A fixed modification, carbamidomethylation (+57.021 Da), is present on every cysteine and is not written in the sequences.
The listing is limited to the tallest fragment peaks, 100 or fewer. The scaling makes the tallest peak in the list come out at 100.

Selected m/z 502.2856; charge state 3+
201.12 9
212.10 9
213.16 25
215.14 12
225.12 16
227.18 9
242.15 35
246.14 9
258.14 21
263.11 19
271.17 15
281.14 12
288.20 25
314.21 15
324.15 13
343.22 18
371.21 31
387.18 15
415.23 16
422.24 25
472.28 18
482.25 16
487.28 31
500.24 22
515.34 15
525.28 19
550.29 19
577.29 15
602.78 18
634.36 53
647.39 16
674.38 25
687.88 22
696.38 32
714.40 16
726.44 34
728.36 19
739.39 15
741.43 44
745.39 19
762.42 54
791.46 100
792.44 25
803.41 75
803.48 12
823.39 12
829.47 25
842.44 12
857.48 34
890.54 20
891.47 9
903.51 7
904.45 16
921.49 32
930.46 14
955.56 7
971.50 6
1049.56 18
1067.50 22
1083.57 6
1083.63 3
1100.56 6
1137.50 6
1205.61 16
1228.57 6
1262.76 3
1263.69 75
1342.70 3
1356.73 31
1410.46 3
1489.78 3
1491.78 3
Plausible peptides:
  LQTLKEELQFQK (confidence 0.45)
  LQTIKEELQFQK (confidence 0.45)
I/L variants: identical fragment masses.
Peak labels for the first candidate:
225.12,b2-NH3
242.15,b2
258.14,y2-NH3
387.18,internal KEE
422.24,y3
525.28,y8++
687.88,y11-NH3++
696.38,y11++
792.44,y6
904.45,y7-NH3
955.56,b8
1049.56,y8
1263.69,y10

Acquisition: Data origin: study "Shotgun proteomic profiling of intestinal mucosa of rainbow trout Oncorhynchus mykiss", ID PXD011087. Sample: Oncorhynchus mykiss. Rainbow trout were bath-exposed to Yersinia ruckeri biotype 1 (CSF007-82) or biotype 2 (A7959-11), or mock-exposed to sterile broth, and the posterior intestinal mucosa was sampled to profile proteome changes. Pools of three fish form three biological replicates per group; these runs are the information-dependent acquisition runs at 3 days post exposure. Sample details: material: posterior intestinal mucosa; treatment: Yersinia ruckeri biotype 2 (A7959-11) bath exposure; time: 3 days post exposure; extract: FASP tryptic digest. Protease used: trypsin. Instrument of acquisition: TripleTOF 5600.